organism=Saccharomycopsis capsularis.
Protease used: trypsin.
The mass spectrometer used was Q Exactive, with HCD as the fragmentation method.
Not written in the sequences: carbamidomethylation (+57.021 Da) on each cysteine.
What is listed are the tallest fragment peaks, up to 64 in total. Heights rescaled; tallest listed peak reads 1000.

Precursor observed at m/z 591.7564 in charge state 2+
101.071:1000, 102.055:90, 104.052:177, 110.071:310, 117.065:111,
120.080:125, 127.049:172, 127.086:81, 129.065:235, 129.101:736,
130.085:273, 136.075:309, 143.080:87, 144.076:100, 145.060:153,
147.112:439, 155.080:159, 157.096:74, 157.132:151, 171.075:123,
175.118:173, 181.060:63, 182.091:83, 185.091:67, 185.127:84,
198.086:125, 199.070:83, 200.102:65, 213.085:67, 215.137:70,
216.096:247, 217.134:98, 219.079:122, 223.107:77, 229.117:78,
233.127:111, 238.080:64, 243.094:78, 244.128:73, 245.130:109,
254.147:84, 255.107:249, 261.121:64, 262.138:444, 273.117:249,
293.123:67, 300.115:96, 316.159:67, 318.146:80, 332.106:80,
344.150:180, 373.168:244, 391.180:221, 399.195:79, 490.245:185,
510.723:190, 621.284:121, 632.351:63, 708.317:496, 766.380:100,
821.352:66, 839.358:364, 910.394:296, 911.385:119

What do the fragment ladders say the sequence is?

With a charge of 2+, the precursor at m/z 591.7564 amounts to 1181.498 Da as a neutral molecule.

y ions: C-terminus first, starting mass water plus a proton (19.018):
y1 147.112: +128.094 = K
y2 262.138: +115.026 = D
y3 391.180: +129.042 = E
y4 490.245: +99.065 = V
y5 621.284: +131.039 = M
y6 708.317: +87.033 = S
y7 839.358: +131.041 = M
y8 910.394: +71.036 = A
Last y ion to whole peptide (MH+): 272.11 = unidentified residues

b series, reading in from the N-terminus, initial value a proton (1.007):
b2 145.060: +144.053 = a mass that would fit G + S
b3 273.117: +128.057 = Q
b4 344.150: +71.033 = A

Partial sequence: {144.053}QAMSMVEDK.

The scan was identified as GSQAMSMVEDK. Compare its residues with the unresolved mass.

GS weighs 144.053, for the gap of 144.053.
Calculated mass 1181.506 Da; observed 1181.498 Da.

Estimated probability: 99%
Ions assigned: 101.071 (Imm-Q); 102.055 (Imm-E); 104.052 (Imm-M); 117.065 (a2); 127.049 (b2-18); 129.101 (y1-18); 130.085 (y1-17); 145.060 (b2); 147.112 (y1); 198.086 (SQ-18 internal); 200.102 (QA internal); 216.096 (SQ internal); 219.079 (MS internal); 229.117 (VE internal); 244.128 (y2-18); 255.107 (b3-18); 262.138 (y2); 273.117 (b3); 316.159 (a4); 318.146 (SMV internal); 344.150 (b4); 373.168 (y3-18); 391.180 (y3); 490.245 (y4); 510.723 (y9-18^2); 621.284 (y5); 708.317 (y6); 821.352 (y7-18); 839.358 (y7); 910.394 (y8)